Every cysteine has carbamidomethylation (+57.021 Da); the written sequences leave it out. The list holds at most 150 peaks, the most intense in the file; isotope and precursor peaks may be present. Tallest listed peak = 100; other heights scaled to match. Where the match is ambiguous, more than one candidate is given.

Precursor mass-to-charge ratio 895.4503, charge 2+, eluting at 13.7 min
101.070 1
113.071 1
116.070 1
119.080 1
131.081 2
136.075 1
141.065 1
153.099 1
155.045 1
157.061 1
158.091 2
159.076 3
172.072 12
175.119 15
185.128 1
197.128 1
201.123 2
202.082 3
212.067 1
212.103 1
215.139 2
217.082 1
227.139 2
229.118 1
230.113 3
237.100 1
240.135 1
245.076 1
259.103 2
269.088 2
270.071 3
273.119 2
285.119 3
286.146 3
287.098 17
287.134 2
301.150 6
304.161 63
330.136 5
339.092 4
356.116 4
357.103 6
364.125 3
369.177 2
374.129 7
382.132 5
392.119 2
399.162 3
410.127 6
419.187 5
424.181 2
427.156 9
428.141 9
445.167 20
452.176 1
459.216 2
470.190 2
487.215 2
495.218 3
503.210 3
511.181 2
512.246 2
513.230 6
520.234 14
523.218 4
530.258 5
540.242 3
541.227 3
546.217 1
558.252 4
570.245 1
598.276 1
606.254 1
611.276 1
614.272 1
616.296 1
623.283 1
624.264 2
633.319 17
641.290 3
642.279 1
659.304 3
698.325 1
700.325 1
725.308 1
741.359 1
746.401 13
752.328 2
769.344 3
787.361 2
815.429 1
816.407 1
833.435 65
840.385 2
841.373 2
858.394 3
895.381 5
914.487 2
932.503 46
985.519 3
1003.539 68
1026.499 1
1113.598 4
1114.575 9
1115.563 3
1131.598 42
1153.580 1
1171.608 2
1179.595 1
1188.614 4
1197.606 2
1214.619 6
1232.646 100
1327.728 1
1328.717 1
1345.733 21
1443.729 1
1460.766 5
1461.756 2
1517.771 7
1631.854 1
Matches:
1) ASNGDITQAVSLLTDER - very strong, 99%
Mods: none
Molecular formula: C73H124N22O30
Monoisotopic mass: 1788.8854 Da
Precursor mass error: +0.4 ppm
Matched intensity: 84%
Bond coverage: 15 of 16
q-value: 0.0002
Stretches of unproven order: A1-S2
Explained peaks: 175.12 = y1; 304.16 = y2; 419.19 = y3; 520.23 = y4; 633.32 = y5; 746.40 = y6; 833.44 = y7; 932.50 = y8; 1003.54 = y9; 1131.60 = y10; 1232.65 = y11; 1345.73 = y12; 1460.77 = y13; 1517.77 = y14; 816.41 = y15^2; 159.08 = b2; 273.12 = b3; 330.14 = b4; 445.17 = b5; 558.25 = b6; 659.30 = b7; 787.36 = b8; 858.39 = b9; 158.09 = y1-NH3; 287.13 = y2-NH3; 503.21 = y4-NH3; 616.30 = y5-NH3; 815.43 = y7-H2O; 914.49 = y8-H2O; 985.52 = y9-H2O; 1113.60 = y10-H2O; 1114.58 = y10-NH3; 1327.73 = y12-H2O; 1443.73 = y13-NH3; 141.07 = b2-H2O; 427.16 = b5-H2O; 428.14 = b5-NH3; 540.24 = b6-H2O; 541.23 = b6-NH3; 641.29 = b7-H2O; 642.28 = b7-NH3; 769.34 = b8-H2O; 840.39 = b9-H2O; 841.37 = b9-NH3; 131.08 = a2; 530.26 = a6; 172.07 = internal NG; 197.13 = internal IT-H2O; 201.12 = internal SL; 202.08 = internal SN; 212.10 = internal TQ-H2O; 215.14 = internal IT; 217.08 = internal TD; 229.12 = internal DI; 230.11 = internal TQ; 245.08 = internal DE; 259.10 = internal SNG; 287.10 = internal NGD; 301.15 = internal TQA; 374.13 = internal SNGD; 101.07 = Imm-Q

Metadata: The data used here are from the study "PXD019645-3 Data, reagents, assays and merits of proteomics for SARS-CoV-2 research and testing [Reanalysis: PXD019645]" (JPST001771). Experimental condition: material: cells. The proteins were cleaved with trypsin. Spectra from Orbitrap Fusion Lumos.